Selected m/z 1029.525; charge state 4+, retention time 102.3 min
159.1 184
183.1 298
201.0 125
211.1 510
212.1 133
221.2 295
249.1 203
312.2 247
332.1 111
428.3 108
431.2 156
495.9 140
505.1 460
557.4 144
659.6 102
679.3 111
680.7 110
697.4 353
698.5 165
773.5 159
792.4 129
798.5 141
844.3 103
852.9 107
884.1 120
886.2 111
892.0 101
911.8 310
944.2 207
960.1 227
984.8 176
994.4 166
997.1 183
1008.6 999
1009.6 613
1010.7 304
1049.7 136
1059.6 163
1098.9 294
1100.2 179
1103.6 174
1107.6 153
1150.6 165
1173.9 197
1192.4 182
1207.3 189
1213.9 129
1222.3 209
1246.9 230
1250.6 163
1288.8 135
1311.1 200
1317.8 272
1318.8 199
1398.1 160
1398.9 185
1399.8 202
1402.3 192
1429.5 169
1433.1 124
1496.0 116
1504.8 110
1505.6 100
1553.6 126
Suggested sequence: no reliable match
Measured neutral mass: 4114.071 Da

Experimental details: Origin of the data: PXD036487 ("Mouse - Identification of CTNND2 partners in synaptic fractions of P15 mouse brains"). Material from Mus musculus was analysed. Sample details: strain: Swiss; material: brain synaptic membrane fraction; time: postnatal day 15. Cleavage enzyme: trypsin. The mass spectrometer used was Orbitrap Fusion, with HCD as the fragmentation method. MS2 resolution: low (0.5 m/z tolerance).